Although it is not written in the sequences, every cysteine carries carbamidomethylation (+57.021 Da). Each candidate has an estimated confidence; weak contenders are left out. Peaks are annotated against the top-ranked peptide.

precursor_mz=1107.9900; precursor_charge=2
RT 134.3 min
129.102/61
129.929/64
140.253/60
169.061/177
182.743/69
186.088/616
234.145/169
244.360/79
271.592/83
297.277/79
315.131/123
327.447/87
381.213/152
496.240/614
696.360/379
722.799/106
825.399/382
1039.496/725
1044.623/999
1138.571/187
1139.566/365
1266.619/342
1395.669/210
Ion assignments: {"1039.496": "y9", "186.088": "b2", "496.240": "y4", "825.399": "y7", "696.360": "y6", "1139.566": "y10 isotope", "1266.619": "y11", "1395.669": "y12", "1138.571": "y10", "169.061": "b2-NH3", "234.145": "y2", "381.213": "y3", "315.131": "b3", "129.102": "y1-H2O"}
Top candidate: GQESSSDQEQVDVESIDFSK as its M+1 isotope (0.90)
Elemental formula: C90H140N24O41 | Monoisotopic mass: 2212.9608 Da | Matched intensity: 73% | Backbone bonds with an ion: 11 of 19 | Source protein: Chromosome alignment-maintaining phosphoprotein 1 (CHAMP1, Q96JM3) | Location: 648-667 | Taxon: Homo sapiens | Observed mass: 2213.965 Da (M+1 peak) | Stretches of unproven order: G1-Q2, S4-Q8, D12-V13, S15-I16, S19-K20

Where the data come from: Sample origin: Homo sapiens. The protease used was trypsin. These are HCD spectra.